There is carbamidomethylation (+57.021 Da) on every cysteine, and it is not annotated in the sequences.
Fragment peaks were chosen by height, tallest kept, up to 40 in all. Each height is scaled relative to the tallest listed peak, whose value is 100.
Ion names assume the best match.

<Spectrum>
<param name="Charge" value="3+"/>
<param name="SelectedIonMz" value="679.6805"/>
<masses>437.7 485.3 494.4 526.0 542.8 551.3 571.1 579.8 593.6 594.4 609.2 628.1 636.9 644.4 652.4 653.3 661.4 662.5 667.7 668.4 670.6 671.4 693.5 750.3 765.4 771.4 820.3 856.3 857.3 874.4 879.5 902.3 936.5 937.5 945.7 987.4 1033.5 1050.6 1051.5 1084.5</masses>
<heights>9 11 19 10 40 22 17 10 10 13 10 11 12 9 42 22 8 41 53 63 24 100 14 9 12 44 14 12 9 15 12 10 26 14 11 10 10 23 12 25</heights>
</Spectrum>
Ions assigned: 551.3 -> y5, 652.4 -> y6, 765.4 -> y7, 879.5 -> y8, 936.5 -> y9, 1050.6 -> y10, 526.0 -> y10^2+, 668.4 -> y13^2+, 874.4 -> b8, 437.7 -> b8^2+, 987.4 -> b9, 494.4 -> b9^2+, 579.8 -> b11^2+, 693.5 -> b13^2+, 1033.5 -> y10-NH3, 485.3 -> b9-H2O^2+, 636.9 -> b12^2+ or y18^3+, 653.3 -> y6 13C, 937.5 -> y9 13C, 1051.5 -> y10 13C
Best match: ENNKDTTALNGNITFSVAK
Confidence: confident, 99%
Mods: none; Chemical formula: C86H141N25O32; Calculated mass: 2036.0174 Da; Intensity explained: 44%; Bonds covered: 8 of 18; Protein match: 33 kDa subunit of oxygen evolving system of photosystem II (KP509_13G017600, A0A8T2TH01); Residues: 271-289; Precursor neutral mass: 2036.020 Da; Stretches of unproven order: E1-T6, T7-A8, F15-K19

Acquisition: The sample is from Ceratopteris richardii. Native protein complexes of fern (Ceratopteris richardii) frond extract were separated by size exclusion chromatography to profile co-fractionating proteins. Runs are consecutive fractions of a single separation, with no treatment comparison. Conditions of this sample: run type: fraction series; material: frond extract; extract: native extract, size exclusion chromatography. Enzymatic digestion was performed using trypsin. Run on Orbitrap Fusion. Fragments were measured at unit resolution, so match them within 0.5 m/z.